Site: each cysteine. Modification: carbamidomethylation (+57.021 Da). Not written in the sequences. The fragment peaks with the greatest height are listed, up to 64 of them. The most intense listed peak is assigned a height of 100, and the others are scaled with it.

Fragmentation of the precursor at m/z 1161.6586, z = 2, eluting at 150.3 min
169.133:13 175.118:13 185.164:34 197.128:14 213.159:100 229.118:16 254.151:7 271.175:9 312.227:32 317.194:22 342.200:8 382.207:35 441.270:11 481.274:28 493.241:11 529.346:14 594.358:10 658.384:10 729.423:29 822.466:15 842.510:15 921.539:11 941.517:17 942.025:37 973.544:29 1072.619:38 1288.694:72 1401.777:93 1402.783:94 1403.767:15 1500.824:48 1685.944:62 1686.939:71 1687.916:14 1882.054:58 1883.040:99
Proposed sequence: VLVEPVGQVLSEVMLAELVAAR 0.99
Calculated monoisotopic mass: 2321.3029 Da
Mass error: -0.1 ppm
Protein's organism: Ruegeria pomeroyi
Measured neutral mass: 2321.303 Da
Stretches of unproven order: V1-L2, P5-V6, G7-Q8, S11-E12, L18-V19
Marked peaks:
169.133 13 internal-PV-CO
175.118 13 y1
185.164 34 a2
197.128 14 internal-PV
213.159 100 b2
229.118 16 internal-VE
254.151 7 internal-PVG
271.175 9 ?
312.227 32 b3
317.194 22 y3
342.200 8 internal-LVE
382.207 35 internal-PVGQ
441.270 11 b4
481.274 28 internal-PVGQV
493.241 11 ?
529.346 14 y5
594.358 10 internal-PVGQVL
658.384 10 y6
729.423 29 y7
822.466 15 b8
842.510 15 y8
921.539 11 b9
941.517 17 y18++
942.025 37 y18++ isotope
973.544 29 y9
1072.619 38 y10
1288.694 72 y12
1401.777 93 y13
1402.783 94 y13 isotope
1403.767 15 ?
1500.824 48 y14
1685.944 62 y16
1686.939 71 y16 isotope
1687.916 14 ?
1882.054 58 y18
1883.040 99 ?

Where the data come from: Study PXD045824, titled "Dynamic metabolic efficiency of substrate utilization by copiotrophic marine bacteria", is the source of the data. Species in the dataset: Alteromonas macleodii and Ruegeria pomeroyi DSS-3. Recorded for this sample: strain: DSS-3; material: cells; medium: acetate. The digest was prepared with trypsin. The instrument in this experiment was Orbitrap Fusion.